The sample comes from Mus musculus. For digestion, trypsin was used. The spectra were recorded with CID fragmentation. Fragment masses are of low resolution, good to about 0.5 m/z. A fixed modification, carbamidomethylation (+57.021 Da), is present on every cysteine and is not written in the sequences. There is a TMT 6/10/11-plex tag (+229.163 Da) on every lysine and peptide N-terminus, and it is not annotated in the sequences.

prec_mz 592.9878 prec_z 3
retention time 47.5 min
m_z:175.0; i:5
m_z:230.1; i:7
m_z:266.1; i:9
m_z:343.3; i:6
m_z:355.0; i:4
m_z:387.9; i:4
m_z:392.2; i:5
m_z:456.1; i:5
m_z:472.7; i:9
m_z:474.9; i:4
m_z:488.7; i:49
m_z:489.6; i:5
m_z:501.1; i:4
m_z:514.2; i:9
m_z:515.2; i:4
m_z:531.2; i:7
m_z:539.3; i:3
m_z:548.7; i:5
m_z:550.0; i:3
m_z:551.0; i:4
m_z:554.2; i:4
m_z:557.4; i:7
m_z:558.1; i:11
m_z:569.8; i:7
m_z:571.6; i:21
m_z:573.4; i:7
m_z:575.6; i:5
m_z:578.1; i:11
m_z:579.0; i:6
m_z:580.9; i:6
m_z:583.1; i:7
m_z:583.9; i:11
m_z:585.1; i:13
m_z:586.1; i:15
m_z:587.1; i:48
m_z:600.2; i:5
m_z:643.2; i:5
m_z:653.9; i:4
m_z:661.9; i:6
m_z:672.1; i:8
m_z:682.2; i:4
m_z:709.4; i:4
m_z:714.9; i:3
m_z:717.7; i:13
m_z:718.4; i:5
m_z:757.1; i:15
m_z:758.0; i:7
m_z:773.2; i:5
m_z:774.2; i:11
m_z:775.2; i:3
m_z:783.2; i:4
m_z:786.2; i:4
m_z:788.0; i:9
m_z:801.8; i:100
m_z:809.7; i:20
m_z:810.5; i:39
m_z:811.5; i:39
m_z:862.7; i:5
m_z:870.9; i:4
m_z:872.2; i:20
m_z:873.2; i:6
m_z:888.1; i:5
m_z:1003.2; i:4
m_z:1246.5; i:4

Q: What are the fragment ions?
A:
* 175.0 = y1
* 266.1 = y4 2+
* 456.1 = b2
* 488.7 = y8 2+
* 514.2 = y4-NH3
* 515.2 = y4-NH3 iso1
* 531.2 = y4
* 585.1 = b3
* 587.1 = precursor-H2O 3+
* 643.2 = y5-NH3
* 672.1 = b4
* 717.7 = y12 2+
* 773.2 = a5
* 774.2 = y6
* 775.2 = y6 iso1
* 783.2 = b5-H2O
* 801.8 = b12 2+
* 872.2 = b6
* 873.2 = b6 iso1
* 1003.2 = b7
* 1246.5 = b9

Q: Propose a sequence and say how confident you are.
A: LLESEAMNESLRR, 99%

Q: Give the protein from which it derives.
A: Kinesin-like protein KIF21B (Kif21b, Q9QXL1), residues 493 to 505.

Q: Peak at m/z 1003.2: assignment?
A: The ion b7 gives the peak at m/z 1003.2; it corresponds to the first 7 residues (LLESEAM), charge 1+.